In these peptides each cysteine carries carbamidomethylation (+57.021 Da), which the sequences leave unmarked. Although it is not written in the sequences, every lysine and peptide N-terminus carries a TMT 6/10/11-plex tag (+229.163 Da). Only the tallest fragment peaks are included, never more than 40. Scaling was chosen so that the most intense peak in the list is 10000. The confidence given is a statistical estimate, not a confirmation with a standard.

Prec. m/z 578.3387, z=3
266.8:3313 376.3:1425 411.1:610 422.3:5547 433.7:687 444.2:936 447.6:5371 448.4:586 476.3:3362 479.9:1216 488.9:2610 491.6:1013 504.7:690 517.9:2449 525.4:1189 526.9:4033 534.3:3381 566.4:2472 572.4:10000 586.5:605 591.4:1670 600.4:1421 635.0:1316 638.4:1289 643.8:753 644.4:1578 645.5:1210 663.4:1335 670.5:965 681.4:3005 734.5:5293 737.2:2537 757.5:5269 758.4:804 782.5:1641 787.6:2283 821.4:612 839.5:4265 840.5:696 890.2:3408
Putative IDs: {"VDSLLHGTFSAK": "very high, 99%"}
Monoisotopic mass: 1731.9925 Da
Mass error: +1.0 ppm
Intensity explained: 65%
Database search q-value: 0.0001
From protein: tRNA (adenine(58)-N(1))-methyltransferase non-catalytic subunit TRM6 (TRMT6, Q9UJA5)
Position in protein: 262-273
Precursor neutral mass: 1731.994 Da
Labelled peaks: 572.4: precursor-H2O 3+ | 447.6: b6 2+ | 757.5: b5 | 839.5: y6 | 526.9: b8 2+ | 534.3: y3 | 476.3: b7 2+ | 681.4: y4 | 488.9: y7 2+ | 517.9: b8-H2O 2+ | 591.4: b9-H2O 2+ | 782.5: y5 | 644.4: b4 | 376.3: y1 | 600.4: b9 2+ | 663.4: y4-H2O | 635.0: b10-H2O 2+ | 479.9: y7-H2O 2+ | 670.5: b11-H2O 2+ | 444.2: b2 | 758.4: b5 iso1 | 643.8: b10 2+ | 840.5: y6 iso1 | 821.4: y6-H2O

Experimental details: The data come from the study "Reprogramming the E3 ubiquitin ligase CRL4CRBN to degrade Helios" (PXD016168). The sample was taken from Homo sapiens. Sample details: run type: fraction series; strain: Jurkat; material: cells; health: T-cell acute lymphoblastic leukemia cell line; time: 4 hours; tmt channels: vehicle (DMSO) x3, ALV1 1 µM, ALV2 1 µM; fraction: 3. The enzyme used for digestion was trypsin. Acquired on Orbitrap Fusion Lumos with CID. The fragment scans are low resolution (about ±0.5 m/z).